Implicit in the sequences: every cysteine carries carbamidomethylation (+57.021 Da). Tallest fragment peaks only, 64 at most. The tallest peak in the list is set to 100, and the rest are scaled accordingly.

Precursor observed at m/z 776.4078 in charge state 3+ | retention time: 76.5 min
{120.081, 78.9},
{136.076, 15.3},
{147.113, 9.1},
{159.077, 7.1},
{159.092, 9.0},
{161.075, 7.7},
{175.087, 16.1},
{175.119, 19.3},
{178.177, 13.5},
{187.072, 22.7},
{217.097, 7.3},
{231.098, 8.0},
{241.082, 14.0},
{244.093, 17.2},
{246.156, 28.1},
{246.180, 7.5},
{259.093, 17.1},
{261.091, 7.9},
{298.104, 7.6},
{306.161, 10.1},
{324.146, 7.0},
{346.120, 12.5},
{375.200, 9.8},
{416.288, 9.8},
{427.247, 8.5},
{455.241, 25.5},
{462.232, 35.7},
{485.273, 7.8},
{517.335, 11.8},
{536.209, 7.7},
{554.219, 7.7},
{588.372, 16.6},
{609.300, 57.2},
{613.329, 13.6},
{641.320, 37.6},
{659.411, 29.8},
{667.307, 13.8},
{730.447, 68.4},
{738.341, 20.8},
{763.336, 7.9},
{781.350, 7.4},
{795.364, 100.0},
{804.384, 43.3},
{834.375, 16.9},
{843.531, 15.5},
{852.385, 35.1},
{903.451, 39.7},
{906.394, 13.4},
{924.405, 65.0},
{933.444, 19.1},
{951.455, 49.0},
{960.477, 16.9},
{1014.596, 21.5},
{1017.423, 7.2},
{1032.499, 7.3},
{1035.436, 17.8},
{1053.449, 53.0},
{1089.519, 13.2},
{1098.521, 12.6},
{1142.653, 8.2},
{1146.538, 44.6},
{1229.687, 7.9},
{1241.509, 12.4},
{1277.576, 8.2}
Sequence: EQ(+0.98)ASHLGGAVFSGAGNIAAATGLVK
P(correct): 0.98
Modified residues: deamidation on Q2; Molecular formula: C101H163N29O34; Calculated monoisotopic mass: 2326.1917 Da; Matched intensity: 37%; Bonds covered: 17 of 24; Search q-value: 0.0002; Order not fixed by the main ion series: E1-Q2, A3-H5, G13-A14, G15-N16, G22-L23
Identified fragments:
147.113	y1 +K
246.180	y2 +V
416.288	y4 +GL
517.335	y5 +T
588.372	y6 +A
659.411	y7 +A
730.447	y8 +A
843.531	y9 +I
1014.596	y11 +GN
1142.653	y13 +GA
1229.687	y14 +S
259.093	b2 +EQ(+0.98)
554.219	b5 +ASH
667.307	b6 +L
781.350	b8 +GG
852.385	b9 +A
951.455	b10 +V
1098.521	b11 +F
241.082	b2-H2O
536.209	b5-H2O
763.336	b8-H2O
834.375	b9-H2O
933.444	b10-H2O
231.098	a2
120.081	imm(F)

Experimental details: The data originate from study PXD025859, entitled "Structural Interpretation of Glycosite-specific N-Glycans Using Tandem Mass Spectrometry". Sample conditions: organism: Mus musculus; material: brain; treatment: sialidase. enzyme=trypsin. The measurements used Orbitrap Fusion Lumos as the mass spectrometer and HCD for fragmentation.